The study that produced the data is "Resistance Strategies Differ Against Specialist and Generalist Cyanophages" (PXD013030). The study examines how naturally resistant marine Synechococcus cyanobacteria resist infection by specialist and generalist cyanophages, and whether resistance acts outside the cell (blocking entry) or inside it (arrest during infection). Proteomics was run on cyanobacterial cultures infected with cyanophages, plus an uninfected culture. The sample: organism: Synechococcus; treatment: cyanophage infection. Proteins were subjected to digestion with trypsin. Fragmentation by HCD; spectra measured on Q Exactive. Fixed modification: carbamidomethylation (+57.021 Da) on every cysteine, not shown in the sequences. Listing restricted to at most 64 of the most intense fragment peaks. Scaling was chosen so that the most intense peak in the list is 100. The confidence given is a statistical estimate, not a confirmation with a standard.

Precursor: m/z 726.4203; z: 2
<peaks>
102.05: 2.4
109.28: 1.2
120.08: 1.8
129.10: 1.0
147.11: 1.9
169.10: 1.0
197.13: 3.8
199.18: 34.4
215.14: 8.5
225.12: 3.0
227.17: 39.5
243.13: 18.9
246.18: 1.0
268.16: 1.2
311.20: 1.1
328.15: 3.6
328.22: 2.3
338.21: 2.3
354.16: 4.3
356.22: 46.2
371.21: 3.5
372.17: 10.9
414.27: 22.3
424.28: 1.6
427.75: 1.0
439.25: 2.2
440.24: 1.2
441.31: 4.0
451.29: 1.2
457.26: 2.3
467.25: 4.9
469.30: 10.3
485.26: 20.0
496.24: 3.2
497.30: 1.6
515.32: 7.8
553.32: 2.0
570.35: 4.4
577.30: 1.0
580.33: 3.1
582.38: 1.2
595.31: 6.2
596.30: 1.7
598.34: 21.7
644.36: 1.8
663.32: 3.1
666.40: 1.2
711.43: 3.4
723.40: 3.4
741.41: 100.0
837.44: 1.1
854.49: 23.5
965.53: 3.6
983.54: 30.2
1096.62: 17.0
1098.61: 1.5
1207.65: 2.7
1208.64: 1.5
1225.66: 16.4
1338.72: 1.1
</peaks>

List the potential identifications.
ILEIEIPQ(+0.98)TPAVK
Certainty: confident

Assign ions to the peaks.
immonium E 102.05; y(1)-H2O 129.10; y(1) 147.11; PA internal 169.10; a(2) 199.18; LE-CO internal 215.14; LE-H2O internal 225.12; b(2) 227.17; LE internal 243.13; y(2) 246.18; PAV internal 268.16; PQ(+0.98)T internal 328.15; a(3) 328.22; b(3)-H2O 338.21; EIE-H2O internal 354.16; b(3) 356.22; y(7)++ 371.21; EIE internal 372.17; y(4) 414.27; y(8)++ 427.75; a(4) 441.31; b(4)-H2O 451.29; b(4) 469.30; LEIE internal 485.26; PQ(+0.98)TPA internal 496.24; y(5)-H2O 497.30; y(5) 515.32; a(5) 570.35; b(5)-H2O 580.33; PQ(+0.98)TPAV internal 595.31; b(5) 598.34; y(6) 644.36; b(6) 711.43; y(7)-H2O 723.40; y(7) 741.41; y(8) 854.49; y(9)-H2O 965.53; y(9) 983.54; y(10) 1096.62; y(11)-H2O 1207.65; y(11)-NH3 1208.64; y(11) 1225.66

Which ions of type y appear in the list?
y1, y2, y4, y5, y6, y7, y8, y9, y10 and y11.

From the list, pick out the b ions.
b2, b3, b4, b5 and b6.

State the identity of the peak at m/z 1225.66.
At m/z 1225.66 the ion is y(11), which denotes the last 11 residues (EIEIPQTPAVK), charge 1+.